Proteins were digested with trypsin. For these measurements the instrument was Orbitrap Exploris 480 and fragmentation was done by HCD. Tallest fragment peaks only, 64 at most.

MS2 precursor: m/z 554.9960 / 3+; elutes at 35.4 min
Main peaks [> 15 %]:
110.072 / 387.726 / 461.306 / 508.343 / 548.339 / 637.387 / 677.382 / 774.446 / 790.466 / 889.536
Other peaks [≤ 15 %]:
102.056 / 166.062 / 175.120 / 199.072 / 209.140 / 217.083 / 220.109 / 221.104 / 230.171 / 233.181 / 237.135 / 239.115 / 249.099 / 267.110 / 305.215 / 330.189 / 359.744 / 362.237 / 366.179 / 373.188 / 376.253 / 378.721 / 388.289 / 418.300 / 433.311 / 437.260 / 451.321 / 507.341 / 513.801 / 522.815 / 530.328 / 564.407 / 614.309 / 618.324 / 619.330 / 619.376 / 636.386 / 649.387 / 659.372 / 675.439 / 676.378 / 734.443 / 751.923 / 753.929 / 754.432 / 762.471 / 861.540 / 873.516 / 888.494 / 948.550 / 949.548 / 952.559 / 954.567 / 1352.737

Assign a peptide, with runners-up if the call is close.
(+304.21)-GVSEIVHEGK(+304.21) - 99%

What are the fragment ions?
mz,ion
451.321,y1
508.343,y2
637.387,y3
774.446,y4
387.726,y4++
873.516,y5
437.260,y5++
362.237,b1
461.306,b2
548.339,b3
677.382,b4
790.466,b5
889.536,b6
513.801,b7++
619.376,y3-H2O
378.721,y4-H2O++
530.328,b3-H2O
659.372,b4-H2O
433.311,a2
649.387,a4
762.471,a5
861.540,a6
199.072,SE-H2O internal
209.140,VH-CO internal
217.083,SE internal
237.135,VH internal
239.115,HE-CO internal
249.099,HE-H2O internal
267.110,HE internal
366.179,VHE internal
102.056,Imm-E
110.072,Imm-H
305.215,tag ion